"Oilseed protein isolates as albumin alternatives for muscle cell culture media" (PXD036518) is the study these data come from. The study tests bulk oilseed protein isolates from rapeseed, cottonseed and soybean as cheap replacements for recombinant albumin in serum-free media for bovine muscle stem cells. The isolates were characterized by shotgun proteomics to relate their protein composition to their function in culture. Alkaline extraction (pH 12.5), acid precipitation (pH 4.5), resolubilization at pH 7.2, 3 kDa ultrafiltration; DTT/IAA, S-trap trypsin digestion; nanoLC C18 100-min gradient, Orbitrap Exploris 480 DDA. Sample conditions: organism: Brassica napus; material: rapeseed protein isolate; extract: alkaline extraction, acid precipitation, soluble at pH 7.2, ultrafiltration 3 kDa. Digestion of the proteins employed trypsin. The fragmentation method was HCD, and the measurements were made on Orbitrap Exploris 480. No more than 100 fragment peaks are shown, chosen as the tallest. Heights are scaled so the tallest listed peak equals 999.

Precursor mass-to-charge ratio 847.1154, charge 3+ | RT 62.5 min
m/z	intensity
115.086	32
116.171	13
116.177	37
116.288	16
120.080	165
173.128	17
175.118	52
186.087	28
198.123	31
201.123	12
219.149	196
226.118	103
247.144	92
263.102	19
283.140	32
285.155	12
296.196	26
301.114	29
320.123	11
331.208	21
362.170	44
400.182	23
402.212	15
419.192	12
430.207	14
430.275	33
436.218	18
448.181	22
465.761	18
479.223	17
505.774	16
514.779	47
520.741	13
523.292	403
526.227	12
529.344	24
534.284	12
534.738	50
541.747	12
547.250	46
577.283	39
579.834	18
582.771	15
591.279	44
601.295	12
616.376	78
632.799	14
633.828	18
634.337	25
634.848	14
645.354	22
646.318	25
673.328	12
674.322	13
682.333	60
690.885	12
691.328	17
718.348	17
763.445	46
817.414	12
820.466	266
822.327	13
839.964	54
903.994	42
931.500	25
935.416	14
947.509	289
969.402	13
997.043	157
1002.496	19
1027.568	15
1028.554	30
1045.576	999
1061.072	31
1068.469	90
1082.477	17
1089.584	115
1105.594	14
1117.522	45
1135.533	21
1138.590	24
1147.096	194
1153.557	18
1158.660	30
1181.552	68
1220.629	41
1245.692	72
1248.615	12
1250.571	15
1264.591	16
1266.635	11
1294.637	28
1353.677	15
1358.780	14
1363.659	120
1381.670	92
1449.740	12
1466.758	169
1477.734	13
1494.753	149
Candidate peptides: unidentified
Neutral mass: 2538.324 Da